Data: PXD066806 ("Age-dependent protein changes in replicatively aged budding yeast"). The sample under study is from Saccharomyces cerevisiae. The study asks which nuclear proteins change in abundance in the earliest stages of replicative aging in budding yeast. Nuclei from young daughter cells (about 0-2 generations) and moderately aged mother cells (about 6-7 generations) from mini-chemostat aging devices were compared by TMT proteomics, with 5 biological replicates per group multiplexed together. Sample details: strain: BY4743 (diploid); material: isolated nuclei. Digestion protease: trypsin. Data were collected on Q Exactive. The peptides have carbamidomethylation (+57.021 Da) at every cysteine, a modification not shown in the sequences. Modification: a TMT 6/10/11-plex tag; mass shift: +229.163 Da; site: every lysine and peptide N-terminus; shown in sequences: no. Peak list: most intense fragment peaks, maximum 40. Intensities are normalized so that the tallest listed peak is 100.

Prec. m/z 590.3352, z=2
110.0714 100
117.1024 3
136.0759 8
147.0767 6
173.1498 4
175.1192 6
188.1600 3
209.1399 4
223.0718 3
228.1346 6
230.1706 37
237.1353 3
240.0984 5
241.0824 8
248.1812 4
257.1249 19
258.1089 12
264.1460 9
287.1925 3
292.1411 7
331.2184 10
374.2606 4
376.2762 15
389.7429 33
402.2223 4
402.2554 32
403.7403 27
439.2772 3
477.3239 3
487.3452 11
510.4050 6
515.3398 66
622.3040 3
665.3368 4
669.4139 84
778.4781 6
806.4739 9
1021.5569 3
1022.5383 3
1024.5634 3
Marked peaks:
m/z 147.0767: y1+ +Q
m/z 665.3368: y6+
m/z 331.2184: b1+ +T
m/z 402.2554: b2+ +A
m/z 515.3398: b3+ +I
m/z 669.4139: b5+ +PG
m/z 806.4739: b6+ +H
m/z 403.7403: b6++
m/z 257.1249: y2-H2O+
m/z 258.1089: y2-NH3+
m/z 374.2606: a2+
m/z 487.3452: a3+
m/z 778.4781: a6+
m/z 209.1399: internal-HV-CO
m/z 228.1346: internal-VQ
m/z 237.1353: internal-HV
m/z 292.1411: internal-PGH
m/z 110.0714: imm. H
m/z 230.1706: whole tag
Ranked matches:
- TAIPGHVQQ | near certain, 98%
Modifications: only the fixed ones | Theoretical neutral mass: 1178.6611 Da | Precursor error: -4.4 ppm | Explained intensity: 77% | Cleavages seen: 6 of 8 | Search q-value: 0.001 | From protein: ATP-dependent 6-phosphofructokinase subunit alpha (PFK1, P16861) | Protein's organism: Saccharomyces cerevisiae | Specificity: one end was not made by the enzyme